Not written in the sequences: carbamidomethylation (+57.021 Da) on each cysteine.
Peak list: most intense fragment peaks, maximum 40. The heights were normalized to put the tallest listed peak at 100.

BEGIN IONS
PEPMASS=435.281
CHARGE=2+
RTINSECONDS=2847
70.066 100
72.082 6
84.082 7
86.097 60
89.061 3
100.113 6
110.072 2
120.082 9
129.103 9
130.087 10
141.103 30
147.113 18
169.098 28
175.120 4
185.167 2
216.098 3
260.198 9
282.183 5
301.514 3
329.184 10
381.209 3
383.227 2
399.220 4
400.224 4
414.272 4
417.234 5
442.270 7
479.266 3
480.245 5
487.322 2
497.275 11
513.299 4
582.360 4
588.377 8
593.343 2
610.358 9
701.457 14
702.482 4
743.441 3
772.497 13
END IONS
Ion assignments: P immonium = 70.066 | K-NH3 immonium = 84.082 | L/I immonium = 86.097 | y1-H2O+ = 129.103 | y1-NH3+ = 130.087 | a2+ = 141.103 | y1+ = 147.113 | b2+ = 169.098 | int(TN) = 216.098 | y2+ = 260.198 | b3+ = 282.183 | int(LTN) = 329.184 | b4+ = 383.227 | int(LTNI) = 442.270 | b5-H2O+ = 479.266 | b5-NH3+ = 480.245 | y4+ = 487.322 | b5+ = 497.275 | a6+ = 582.360 | y5+ = 588.377 | b6+ = 610.358 | y6+ = 701.457 | y7+ = 772.497
Top hit: PALTNIIK
Estimated confidence: high, 99%
PTMs: none
Formula: C40H72N10O11
Cleavages seen: 7 of 7
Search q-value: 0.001
From protein: Phenylalanine-4-hydroxylase (PAH, P00439)
Protein's organism: Homo sapiens
Specificity: one end was not made by the enzyme
Stretches of unproven order: none

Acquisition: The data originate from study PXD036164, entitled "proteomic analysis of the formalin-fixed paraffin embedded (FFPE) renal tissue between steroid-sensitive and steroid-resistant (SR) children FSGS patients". The sample material stems from Homo sapiens. Sample details: material: kidney biopsy, formalin-fixed paraffin-embedded; clinical group: focal segmental glomerulosclerosis (children). Proteolysis: trypsin. Instrument used: Q Exactive HF. Fragmentation used: HCD.